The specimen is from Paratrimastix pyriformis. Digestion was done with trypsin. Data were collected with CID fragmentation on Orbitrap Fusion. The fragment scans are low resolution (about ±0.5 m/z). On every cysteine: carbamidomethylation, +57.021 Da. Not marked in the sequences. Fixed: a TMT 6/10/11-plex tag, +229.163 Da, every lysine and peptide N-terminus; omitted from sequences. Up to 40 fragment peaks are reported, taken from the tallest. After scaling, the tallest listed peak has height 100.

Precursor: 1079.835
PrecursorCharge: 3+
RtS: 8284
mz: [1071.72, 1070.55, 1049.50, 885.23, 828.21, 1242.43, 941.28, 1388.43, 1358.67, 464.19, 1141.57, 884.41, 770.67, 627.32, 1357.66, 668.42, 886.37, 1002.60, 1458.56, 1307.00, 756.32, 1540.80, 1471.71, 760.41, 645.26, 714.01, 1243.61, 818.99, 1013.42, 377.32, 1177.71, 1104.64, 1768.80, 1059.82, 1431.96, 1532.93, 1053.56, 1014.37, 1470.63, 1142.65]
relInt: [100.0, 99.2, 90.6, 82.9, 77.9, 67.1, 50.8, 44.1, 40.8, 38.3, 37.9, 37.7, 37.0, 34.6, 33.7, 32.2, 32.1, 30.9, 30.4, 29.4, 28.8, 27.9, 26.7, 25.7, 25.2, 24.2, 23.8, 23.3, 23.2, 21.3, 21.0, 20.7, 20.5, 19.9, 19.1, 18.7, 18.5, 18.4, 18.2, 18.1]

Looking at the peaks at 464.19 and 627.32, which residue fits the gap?
The difference is 163.13, which corresponds to tyrosine (Y), residue mass 163.06.

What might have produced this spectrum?
QTSVDNQTCYLDILDTAGQEEYSAMR
Conf.: almost certain, 99%

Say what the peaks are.
377.32 y3+, 464.19 y4+, 627.32 y5+, 645.26 b4+, 714.01 b10++, 756.32 y6+, 760.41 b5+, 884.41 b13++, 885.23 y7+, 886.37 y7+ isotope, 941.28 b14++, 1002.60 b7+, 1013.42 y8+, 1014.37 y8+ isotope, 1049.50 b16++, 1053.56 y9-NH3+, 1070.55 y9+, 1141.57 y10+, 1142.65 y10+ isotope, 1242.43 y11+, 1243.61 y11+ isotope, 1357.66 y12+, 1431.96 y25-H2O++ or y25-NH3++, 1470.63 y13+

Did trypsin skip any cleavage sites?
The peptide contains none.

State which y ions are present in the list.
y3, y4, y5, y6, y7, y8, y9, y10, y11, y12 and y13.